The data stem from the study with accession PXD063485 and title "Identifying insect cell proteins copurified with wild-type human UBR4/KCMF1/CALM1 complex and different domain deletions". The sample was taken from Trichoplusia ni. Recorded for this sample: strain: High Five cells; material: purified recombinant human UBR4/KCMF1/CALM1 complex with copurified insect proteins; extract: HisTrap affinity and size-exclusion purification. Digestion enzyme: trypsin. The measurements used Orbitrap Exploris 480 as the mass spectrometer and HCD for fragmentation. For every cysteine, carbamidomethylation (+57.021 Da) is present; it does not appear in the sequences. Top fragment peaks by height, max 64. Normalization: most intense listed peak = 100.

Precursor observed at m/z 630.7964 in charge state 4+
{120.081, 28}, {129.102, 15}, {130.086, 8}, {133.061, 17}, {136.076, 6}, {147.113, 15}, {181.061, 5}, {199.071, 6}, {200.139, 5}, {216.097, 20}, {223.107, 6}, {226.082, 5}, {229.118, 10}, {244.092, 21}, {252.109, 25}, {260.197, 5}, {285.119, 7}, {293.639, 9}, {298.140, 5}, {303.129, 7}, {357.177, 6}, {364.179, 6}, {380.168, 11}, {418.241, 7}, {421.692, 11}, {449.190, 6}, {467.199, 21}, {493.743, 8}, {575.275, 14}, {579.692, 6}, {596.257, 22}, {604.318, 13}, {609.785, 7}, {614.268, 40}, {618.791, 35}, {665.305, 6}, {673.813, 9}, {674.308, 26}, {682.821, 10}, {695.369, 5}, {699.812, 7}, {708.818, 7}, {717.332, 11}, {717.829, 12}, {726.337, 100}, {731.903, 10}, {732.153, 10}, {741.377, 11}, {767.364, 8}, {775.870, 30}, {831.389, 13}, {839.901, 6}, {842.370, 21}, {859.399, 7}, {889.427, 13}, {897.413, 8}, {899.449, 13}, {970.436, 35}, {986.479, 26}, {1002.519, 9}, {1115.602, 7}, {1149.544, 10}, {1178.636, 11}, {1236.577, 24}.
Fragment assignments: immonium F (120.081), y1-18 (129.102), y1-17 (130.086), immonium Y (136.076), y1 (147.113), internal-QS (216.097), internal-LD (229.118), internal-DQ (244.092), b2 (252.109), internal-SQS-18 (285.119), internal-SQS (303.129), internal-LDQ (357.177), b6^2+ (364.179), b3 (380.168), y3 (418.241), b7^2+ (421.692), b4-18 (449.190), b4 (467.199), y8^2+ (493.743), y9^2+ (575.275), b5-18 (596.257), y4 (604.318), y10-18^2+ (609.785), b5 (614.268), y10^2+ (618.791), y11-18^2+ (673.813), y11-17^2+ (674.308), y11^2+ (682.821), y12-18^2+ (717.332), y12-17^2+ (717.829), y12^2+ (726.337), y5 (741.377), y13-17^2+ (767.364), y13^2+ (775.870), y14-17^2+ (831.389), y14^2+ (839.901), y15^2+ (897.413), y7 (899.449), b8 (970.436), y8 (986.479), y9 (1149.544), y10 (1236.577)
Sequence: NHQSFLDQVSQSYSGTHWRDK
How sure: 0.98
Modifications: none
Chemical formula: C109H158N34O36
Calculated mass: 2519.1578 Da
Mass error: -0.5 ppm
Explained intensity: 80%
Protein: E3 SUMO-protein ligase RanBP2-like (LOC113492734, A0A7E5VD10)
Location: 375-395
Order not fixed by the main ion series: N1-H2, G15-T16, R19-D20